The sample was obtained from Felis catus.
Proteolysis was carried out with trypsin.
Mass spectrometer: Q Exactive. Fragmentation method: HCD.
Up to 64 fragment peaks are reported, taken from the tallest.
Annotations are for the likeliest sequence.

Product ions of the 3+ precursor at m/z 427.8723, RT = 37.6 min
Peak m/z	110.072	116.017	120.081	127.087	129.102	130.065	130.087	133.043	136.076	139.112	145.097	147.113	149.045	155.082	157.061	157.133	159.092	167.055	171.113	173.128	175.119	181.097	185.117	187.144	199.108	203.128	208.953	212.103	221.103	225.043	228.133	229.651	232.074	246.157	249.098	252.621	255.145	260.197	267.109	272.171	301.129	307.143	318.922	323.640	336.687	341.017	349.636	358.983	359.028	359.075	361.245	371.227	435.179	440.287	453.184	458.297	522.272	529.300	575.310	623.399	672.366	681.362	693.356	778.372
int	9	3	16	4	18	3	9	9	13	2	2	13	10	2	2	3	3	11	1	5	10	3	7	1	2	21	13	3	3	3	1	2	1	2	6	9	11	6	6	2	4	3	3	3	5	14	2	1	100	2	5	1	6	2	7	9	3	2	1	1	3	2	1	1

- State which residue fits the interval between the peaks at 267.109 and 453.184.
  Observed 186.075, residue mass 186.079, matched to tryptophan (W).

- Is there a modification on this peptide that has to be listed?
  Yes, modified as follows: carbamidomethylation on C6.

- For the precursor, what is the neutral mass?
  It is 1280.595 Da, since (m/z − 1.00728) × 3 gives that value.

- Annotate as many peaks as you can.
  110.072 (imm. H); 129.102 (y1-H2O); 130.087 (y1-NH3); 133.043 (imm. C(cam)); 147.113 (y1); 159.092 (imm. W); 229.651 (y4²⁺); 249.098 (b2-H2O); 260.197 (y2); 267.109 (b2); 323.640 (b5-H2O²⁺); 361.245 (y3); 435.179 (b3-H2O); 440.287 (y4-H2O); 453.184 (b3); 458.297 (y4)

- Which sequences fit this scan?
  * EHWPNC(+57.02)PTIK	secure, 99%

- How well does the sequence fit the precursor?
  The expected m/z is 427.8730, making the error -1.7 ppm.

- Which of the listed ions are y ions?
  y1, y2, y3 and y4.